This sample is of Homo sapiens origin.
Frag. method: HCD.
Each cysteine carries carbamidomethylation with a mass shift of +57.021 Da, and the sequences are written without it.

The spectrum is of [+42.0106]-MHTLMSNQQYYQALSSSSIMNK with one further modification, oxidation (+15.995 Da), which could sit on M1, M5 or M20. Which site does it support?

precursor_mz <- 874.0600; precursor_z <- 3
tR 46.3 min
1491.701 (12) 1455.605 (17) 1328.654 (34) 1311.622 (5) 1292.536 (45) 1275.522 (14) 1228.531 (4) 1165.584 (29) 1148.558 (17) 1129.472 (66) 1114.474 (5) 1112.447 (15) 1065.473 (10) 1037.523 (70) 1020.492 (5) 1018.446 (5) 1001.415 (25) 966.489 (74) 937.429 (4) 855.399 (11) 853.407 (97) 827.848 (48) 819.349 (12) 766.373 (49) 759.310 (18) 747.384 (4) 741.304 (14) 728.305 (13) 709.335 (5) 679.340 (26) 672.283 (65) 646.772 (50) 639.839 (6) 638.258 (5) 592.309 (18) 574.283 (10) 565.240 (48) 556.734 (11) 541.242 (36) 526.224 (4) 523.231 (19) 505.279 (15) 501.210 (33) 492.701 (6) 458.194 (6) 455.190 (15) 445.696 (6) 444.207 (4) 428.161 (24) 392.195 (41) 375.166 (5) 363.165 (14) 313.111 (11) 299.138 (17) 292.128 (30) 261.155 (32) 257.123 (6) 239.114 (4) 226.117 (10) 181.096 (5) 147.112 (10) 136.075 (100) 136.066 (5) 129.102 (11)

The assignment to M1 agrees with b3 at 428.161 and b4 at 541.242, while the assignment to M5 does not. Take y8 at 853.407, y9 at 966.489 and y10 at 1037.523: this evidence fits M1 and not M20. It sits on M1: [+42.0106]-M[+15.9949]HTLMSNQQYYQALSSSSIMNK.

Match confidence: 0.99
Marked peaks: {"y1": 147.112, "y2": 261.155, "y3": 392.195, "y4": 505.279, "y5": 592.309, "y6": 679.340, "y7": 766.373, "y8": 853.407, "y9": 966.489, "y10": 1037.523, "y11": 1165.584, "y12": 1328.654, "y13": 1491.701, "b3": 428.161, "b4": 541.242, "b5": 672.283, "b6": 759.310, "b8": 1001.415, "b8²⁺": 501.210, "b9": 1129.472, "b9²⁺": 565.240, "b10": 1292.536, "b10²⁺": 646.772, "b11": 1455.605, "b11²⁺": 728.305, "b13²⁺": 827.848, "y1-H2O": 129.102, "y3-NH3": 375.166, "y10-NH3": 1020.492, "y11-NH3": 1148.558, "y12-NH3": 1311.622, "b4-H2O": 523.231, "b6-H2O": 741.304, "b8-NH3²⁺": 492.701, "b9-CH4SO": 1065.473, "b9-NH3": 1112.447, "b10-NH3²⁺": 638.258, "b21-H2O²⁺": 1228.531, "int(HT)": 239.114, "int(QQ)": 257.123, "int(QY)": 292.128, "int(YQA)": 363.165, "int(QYY)": 455.190, "int(YYQA)": 526.224, "Imm-Y": 136.075}